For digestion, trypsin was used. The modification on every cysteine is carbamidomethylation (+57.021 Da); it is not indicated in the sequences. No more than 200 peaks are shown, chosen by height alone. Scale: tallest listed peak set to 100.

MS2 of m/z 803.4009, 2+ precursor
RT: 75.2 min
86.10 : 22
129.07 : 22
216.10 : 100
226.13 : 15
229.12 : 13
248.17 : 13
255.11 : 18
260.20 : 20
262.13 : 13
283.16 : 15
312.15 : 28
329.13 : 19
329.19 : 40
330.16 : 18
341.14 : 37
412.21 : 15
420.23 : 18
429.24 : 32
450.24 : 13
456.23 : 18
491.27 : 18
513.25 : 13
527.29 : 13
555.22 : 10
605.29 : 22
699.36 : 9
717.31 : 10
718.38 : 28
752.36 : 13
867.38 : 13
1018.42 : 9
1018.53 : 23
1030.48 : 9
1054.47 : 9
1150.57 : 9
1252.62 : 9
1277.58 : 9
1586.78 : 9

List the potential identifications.
* TNIMGASNVINACLK, very high

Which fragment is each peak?
260.20: y2+, 420.23: y3+, 491.27: y4+, 605.29: y5+, 718.38: y6+, 1018.53: y9+, 216.10: b2+, 329.19: b3+, 312.15: b3-NH3+

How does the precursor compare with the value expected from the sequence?
Computed m/z 803.4080, giving -8.8 ppm error.

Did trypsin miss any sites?
Zero.

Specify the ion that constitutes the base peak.
The annotation at m/z 216.10 is b2+, which stands for the first 2 residues (TN), charge 1+.